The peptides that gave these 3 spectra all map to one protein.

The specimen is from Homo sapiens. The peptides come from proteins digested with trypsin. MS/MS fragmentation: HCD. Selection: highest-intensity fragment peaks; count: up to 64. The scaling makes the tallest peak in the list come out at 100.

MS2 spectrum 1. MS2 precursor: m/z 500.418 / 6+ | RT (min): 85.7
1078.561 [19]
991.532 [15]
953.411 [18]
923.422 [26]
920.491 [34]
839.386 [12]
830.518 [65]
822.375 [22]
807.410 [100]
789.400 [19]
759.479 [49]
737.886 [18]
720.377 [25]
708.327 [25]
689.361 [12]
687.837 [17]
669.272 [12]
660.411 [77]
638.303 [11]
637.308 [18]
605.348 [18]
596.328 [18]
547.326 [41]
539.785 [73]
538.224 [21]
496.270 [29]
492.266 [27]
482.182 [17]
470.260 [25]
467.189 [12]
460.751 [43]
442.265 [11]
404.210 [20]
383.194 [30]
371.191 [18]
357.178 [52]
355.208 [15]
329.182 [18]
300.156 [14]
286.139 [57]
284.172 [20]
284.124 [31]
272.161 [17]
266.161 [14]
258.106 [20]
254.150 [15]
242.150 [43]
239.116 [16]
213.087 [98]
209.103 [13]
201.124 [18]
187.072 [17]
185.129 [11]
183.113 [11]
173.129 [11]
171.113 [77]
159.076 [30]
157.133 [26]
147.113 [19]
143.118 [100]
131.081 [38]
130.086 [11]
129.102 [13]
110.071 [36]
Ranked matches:
* VADALTNAVAHVDDMPN[Deamidated]ALSALSDLHAHK: 0.95
Ion assignments: 143.118 a2 | 807.410 y7 | 213.087 int. PN[Deamidated] | 171.113 b2 | 539.785 y10++ | 286.139 b3 | 357.178 b4 | 242.150 int. AVA | 460.751 y8++ | 131.081 int. SA-CO | 110.071 imm. H | 920.491 y8 | 284.124 int. PN[Deamidated]A | 159.076 int. SA | 496.270 y9++ | 492.266 y4 | 157.133 int. AL-CO | 720.377 y6 | 470.260 b5 | 404.210 y7++ | 258.106 int. ADA | 284.172 y2 | 1078.561 y10 | 147.113 y1 | 789.400 y7-H2O | 371.191 int. ADAL | 596.328 y11++ | 201.124 int. LS | 737.886 y14++ | 605.348 y5 | 329.182 a4 | 687.837 b14-H2O++ | 187.072 int. AD | 272.161 int. ALS | 254.150 int. ALS-H2O | 991.532 y9 | 355.208 y3 | 266.161 y2-H2O | 300.156 int. DAL | 129.102 y1-H2O | 209.103 int. AH | 467.189 int. HVDD | 689.361 y13++ | 185.129 int. AL | 183.113 int. LS-H2O | 173.129 int. LS-CO | 442.265 a5 | 130.086 y1-NH3

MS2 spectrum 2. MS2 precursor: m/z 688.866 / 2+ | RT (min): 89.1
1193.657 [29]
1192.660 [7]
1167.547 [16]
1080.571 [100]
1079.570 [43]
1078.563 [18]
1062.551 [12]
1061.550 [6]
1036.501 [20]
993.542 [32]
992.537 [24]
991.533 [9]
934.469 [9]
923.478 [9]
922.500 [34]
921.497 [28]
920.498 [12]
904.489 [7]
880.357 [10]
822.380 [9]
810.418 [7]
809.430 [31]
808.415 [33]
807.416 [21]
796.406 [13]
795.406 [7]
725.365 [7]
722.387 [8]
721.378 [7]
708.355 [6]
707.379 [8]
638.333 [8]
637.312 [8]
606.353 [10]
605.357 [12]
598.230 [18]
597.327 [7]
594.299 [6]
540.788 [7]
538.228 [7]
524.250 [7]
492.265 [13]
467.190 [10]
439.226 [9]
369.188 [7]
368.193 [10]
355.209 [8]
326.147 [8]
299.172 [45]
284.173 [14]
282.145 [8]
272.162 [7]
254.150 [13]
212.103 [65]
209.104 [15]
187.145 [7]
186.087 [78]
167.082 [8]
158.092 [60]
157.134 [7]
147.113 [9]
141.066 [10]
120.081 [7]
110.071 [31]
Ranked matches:
* NALSALSDLHAHK: 0.99
Ion assignments: 186.087 b2 | 158.092 a2 | 299.172 b3 | 110.071 imm. H | 807.416 y7 | 1078.563 y10 | 284.173 y2 | 492.265 y4 | 254.150 int. ALS-H2O | 920.498 y8 | 605.357 y5 | 368.193 b4-H2O | 147.113 y1 | 439.226 b5-H2O | 991.533 y9 | 355.209 y3 | 282.145 b3-NH3 | 272.162 int. ALS | 1061.550 y10-NH3

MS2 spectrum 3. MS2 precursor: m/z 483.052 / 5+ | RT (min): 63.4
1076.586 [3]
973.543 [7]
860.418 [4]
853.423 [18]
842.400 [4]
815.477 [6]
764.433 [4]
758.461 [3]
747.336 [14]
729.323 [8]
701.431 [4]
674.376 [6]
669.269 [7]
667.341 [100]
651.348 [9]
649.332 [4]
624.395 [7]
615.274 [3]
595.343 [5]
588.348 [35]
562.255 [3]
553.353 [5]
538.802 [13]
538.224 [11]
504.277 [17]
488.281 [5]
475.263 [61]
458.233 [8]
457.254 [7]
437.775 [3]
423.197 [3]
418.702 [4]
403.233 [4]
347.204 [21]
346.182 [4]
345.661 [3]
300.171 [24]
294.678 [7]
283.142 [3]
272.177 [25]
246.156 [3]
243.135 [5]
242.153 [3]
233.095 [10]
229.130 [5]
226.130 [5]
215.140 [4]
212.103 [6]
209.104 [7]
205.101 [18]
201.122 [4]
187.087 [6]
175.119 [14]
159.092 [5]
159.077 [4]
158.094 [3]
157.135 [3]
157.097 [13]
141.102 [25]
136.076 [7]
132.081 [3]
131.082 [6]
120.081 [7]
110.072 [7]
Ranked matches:
* AHVDDMPNALSALSDLHAHKLR: 0.99
Ion assignments: 175.119 y1 | 538.802 y9++ | 538.224 b5 | 624.395 y5 | 209.104 b2 | 110.072 imm. H | 669.269 b6 | 212.103 b4++ | 674.376 y12++ | 595.343 y10++ | 553.353 y4 | 437.775 y7++ | 423.197 b4 | 158.094 y1-NH3 | 1076.586 y9

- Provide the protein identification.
  Hemoglobin subunit alpha (HBA1, P69905).

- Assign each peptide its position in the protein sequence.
  VADALTNAVAHVDDMPNALSALSDLHAHK (63-91), AHVDDMPNALSALSDLHAHKLR (72-93), NALSALSDLHAHK (79-91).

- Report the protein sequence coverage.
  The sequence coverage is 31 of 142 residues, equal to 22%.